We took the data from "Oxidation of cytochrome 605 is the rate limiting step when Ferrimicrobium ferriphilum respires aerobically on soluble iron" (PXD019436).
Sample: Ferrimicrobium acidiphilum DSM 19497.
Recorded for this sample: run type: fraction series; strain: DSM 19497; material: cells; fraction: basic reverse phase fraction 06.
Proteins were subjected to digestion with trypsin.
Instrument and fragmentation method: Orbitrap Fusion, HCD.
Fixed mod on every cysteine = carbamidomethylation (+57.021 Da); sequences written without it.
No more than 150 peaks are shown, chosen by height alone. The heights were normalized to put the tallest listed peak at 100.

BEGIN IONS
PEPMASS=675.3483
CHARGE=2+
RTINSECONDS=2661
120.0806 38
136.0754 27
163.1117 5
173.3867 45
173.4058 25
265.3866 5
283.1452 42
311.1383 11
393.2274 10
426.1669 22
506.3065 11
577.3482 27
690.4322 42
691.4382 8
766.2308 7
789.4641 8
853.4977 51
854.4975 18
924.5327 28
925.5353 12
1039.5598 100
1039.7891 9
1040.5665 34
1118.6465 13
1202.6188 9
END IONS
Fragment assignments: 393.2274 -> y3 | 506.3065 -> y4 | 577.3482 -> y5 | 690.4322 -> y6 | 853.4977 -> y7 | 924.5327 -> y8 | 1039.5598 -> y9 | 1202.6188 -> y10 | 311.1383 -> b2 | 426.1669 -> b3 | 283.1452 -> a2 | 120.0806 -> Imm-F | 136.0754 -> Imm-Y | 691.4382 -> y6 iso1 | 854.4975 -> y7 iso1 | 925.5353 -> y8 iso1 | 1040.5665 -> y9 iso1
Ranking:
  FYDAYLAIFAR | 99%
Chemical formula: C67H92N14O16
Error: +0.4 ppm
Explained intensity: 81%
Cleavages seen: 8 of 10
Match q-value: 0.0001
Organism: Ferrimicrobium acidiphilum
Neutral mass: 1348.682 Da